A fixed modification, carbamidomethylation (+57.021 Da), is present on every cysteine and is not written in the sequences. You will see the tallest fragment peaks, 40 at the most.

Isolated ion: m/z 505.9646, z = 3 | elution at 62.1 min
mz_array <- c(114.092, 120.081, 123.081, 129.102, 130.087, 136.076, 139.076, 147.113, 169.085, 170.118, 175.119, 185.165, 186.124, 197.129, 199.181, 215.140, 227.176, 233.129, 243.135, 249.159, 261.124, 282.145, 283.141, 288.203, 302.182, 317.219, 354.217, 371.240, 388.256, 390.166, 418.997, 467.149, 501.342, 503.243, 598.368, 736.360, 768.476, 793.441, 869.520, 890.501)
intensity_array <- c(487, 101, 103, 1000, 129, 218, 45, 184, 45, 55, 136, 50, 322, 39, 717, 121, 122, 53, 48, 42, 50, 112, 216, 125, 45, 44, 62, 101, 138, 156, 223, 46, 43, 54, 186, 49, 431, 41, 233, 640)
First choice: LIVDGKPYELAGLK
Probability: 0.99
Other contenders: none found
Modified residues: none
Molecular formula: C71H118N16O20
Calculated monoisotopic mass: 1514.8708 Da
Mass error: +0.8 ppm
Matched intensity: 49%
Bond coverage: 7 of 13
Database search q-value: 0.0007
Source protein: DUF6824 domain-containing protein (PTTT1_LOCUS39682, A0A8J9TA19)
Residues: 116-129
Order not shown by the fragments: V3-K6, Y8-E9, G12-L13
Peak identities: y1-H2O+ at 129.102; y1-NH3+ at 130.087; imm Y at 136.076; y1+ at 147.113; a2+ at 199.181; b2+ at 227.176; y3+ at 317.219; y4+ at 388.256; int. PYE at 390.166; y5+ at 501.342; y7+ at 793.441; y8+ at 890.501

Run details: The specimen is from Phaeodactylum tricornutum. Sample conditions: strain: Pt1 CCMP2561; material: cells; time: 7 days. Peptides were generated by digestion with trypsin. Fragmentation was carried out by HCD, with Q Exactive HF as the instrument.